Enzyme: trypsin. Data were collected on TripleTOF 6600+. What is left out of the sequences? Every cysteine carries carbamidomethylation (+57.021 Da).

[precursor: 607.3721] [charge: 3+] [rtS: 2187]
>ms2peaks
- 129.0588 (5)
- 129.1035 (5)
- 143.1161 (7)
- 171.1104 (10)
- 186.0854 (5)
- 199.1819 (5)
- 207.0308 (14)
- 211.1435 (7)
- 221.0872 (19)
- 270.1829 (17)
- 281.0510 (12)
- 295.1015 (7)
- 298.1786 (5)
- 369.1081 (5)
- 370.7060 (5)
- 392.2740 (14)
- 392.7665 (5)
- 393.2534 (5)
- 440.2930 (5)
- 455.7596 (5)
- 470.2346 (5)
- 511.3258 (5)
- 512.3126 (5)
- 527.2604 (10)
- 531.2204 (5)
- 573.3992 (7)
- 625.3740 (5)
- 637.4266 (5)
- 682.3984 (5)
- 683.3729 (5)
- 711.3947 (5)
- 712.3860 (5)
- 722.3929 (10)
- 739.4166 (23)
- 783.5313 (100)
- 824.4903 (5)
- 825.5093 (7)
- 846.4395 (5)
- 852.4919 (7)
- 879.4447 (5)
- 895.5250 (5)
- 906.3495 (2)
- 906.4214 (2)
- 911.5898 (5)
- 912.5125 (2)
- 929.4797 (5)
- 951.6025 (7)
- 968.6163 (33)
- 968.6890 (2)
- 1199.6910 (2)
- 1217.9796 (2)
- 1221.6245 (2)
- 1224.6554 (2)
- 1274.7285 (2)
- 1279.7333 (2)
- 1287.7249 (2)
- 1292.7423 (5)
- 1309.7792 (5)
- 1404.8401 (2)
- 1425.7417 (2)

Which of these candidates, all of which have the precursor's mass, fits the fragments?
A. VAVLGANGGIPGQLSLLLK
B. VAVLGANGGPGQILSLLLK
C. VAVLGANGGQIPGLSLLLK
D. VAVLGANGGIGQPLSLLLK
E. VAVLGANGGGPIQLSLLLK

Option D.

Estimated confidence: confident
Fragment assignments: y7 (783.5313), y9 (968.6163), b9 (739.4166), b3 (270.1829), y7²⁺ (392.2740), b2 (171.1104), b9-NH3 (722.3929), a2 (143.1161), internal-PL (211.1435), y5 (573.3992), y17²⁺ (825.5093), b10 (852.4919), y9-NH3 (951.6025), y8 (911.5898), y1-H2O (129.1035), internal-PLS (298.1786), b5 (440.2930), b6 (511.3258), b7 (625.3740), internal-PLSLLL (637.4266), b8 (682.3984), y13-NH3 (1292.7423), y13 (1309.7792)